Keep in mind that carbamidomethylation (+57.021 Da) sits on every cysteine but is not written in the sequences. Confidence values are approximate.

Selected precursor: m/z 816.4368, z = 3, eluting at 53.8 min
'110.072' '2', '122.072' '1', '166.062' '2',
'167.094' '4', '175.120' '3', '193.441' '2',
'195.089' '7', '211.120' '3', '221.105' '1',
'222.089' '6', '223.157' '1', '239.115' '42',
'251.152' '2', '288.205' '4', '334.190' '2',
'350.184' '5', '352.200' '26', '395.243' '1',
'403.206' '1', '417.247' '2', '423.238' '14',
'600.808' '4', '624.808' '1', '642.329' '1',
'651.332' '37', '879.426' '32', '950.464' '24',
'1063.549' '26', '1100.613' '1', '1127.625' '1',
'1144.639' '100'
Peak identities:
m/z 175.120: y(1)
m/z 288.205: y(2)
m/z 417.247: y(3)
m/z 879.426: y(7)
m/z 950.464: y(8)
m/z 1063.549: y(9)
m/z 600.808: y(10)++
m/z 651.332: y(11)++
m/z 642.329: y(11)-H2O++
m/z 211.120: b(2)-NH3
m/z 334.190: internal THL-H2O
m/z 352.200: internal THL
m/z 423.238: internal THLA
m/z 110.072: H immonium
Possible sequences: {"RARAHVDALRTHLAPYSDELR": "90%"}
Matched intensity: 50% | Bonds covered: 8 of 20 | Protein: Apolipoprotein A-I (APOA1, P02647) | Organism: Homo sapiens | Neutral mass: 2446.289 Da | Residues the ladder does not order: R1-R10, P15-D18

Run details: The origin of the sample is Homo sapiens. Sample details: material: saliva; clinical group: healthy; fraction: 2. Fragmentation type: HCD.